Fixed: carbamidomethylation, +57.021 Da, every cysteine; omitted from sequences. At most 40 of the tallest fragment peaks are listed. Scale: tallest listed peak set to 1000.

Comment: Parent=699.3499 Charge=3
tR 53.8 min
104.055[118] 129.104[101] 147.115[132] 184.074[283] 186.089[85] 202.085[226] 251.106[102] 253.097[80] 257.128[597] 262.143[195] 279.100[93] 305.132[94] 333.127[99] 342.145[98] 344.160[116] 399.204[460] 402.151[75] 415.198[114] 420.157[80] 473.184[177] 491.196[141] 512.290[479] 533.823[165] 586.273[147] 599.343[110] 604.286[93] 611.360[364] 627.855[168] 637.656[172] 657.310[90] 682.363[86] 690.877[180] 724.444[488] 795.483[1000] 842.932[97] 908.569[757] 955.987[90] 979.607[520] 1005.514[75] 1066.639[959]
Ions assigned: 147.12 is y1 | 842.93 is y14++ | 955.99 is y16++ | 186.09 is b2 | 129.10 is y1-H2O | 104.06 is imm M
Best candidate: ANPESNDMFKEFQGIQIK, low
Precursor neutral mass: 2095.028 Da

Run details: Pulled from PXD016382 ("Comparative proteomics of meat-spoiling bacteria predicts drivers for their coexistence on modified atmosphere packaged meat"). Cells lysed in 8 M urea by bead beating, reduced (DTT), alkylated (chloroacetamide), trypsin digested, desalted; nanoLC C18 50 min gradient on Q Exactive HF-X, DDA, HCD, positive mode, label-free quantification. Sample conditions: material: bacterial cells; medium: meat simulation medium; time: exponential growth phase. Proteins were proteolysed with trypsin. Instrument and fragmentation method: Q Exactive HF-X, HCD.